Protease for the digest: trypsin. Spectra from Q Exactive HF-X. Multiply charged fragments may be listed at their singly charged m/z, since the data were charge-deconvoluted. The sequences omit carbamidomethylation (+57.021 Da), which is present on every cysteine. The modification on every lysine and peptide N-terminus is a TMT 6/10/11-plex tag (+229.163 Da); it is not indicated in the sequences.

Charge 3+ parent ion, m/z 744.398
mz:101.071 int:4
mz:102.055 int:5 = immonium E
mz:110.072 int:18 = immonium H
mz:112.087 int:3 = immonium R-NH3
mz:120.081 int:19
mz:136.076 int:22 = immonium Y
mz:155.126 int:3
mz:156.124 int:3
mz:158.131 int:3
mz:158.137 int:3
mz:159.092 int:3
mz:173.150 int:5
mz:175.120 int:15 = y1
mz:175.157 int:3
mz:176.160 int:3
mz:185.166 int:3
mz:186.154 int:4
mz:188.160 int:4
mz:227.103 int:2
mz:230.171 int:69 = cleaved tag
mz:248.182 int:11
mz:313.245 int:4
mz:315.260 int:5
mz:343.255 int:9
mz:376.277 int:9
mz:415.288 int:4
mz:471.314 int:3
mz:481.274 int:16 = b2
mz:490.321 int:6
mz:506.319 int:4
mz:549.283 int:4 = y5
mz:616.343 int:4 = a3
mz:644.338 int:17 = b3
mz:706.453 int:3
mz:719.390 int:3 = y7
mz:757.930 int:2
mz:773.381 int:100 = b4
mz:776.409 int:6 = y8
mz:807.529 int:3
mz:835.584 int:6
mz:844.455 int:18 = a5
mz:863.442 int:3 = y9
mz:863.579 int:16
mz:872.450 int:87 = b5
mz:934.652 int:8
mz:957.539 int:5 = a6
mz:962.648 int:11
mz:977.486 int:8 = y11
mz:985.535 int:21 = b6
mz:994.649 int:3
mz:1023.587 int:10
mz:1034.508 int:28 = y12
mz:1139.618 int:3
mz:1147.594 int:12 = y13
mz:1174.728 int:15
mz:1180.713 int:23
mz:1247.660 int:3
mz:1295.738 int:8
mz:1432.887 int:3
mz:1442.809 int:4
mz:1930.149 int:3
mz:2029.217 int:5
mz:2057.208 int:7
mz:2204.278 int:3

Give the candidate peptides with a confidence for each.
NHYEVLVLGGGSGGITMAAR, confident, 99%

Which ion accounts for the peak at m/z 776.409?
The identity of the m/z 776.409 peak is y8: the last 8 residues (GGITMAAR), charge 1+.

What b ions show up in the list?
b2, b3, b4, b5 and b6.

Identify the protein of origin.
Sulfide:quinone oxidoreductase, mitochondrial (SQOR, Q9Y6N5), residues 42 to 61.

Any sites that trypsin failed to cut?
There are none.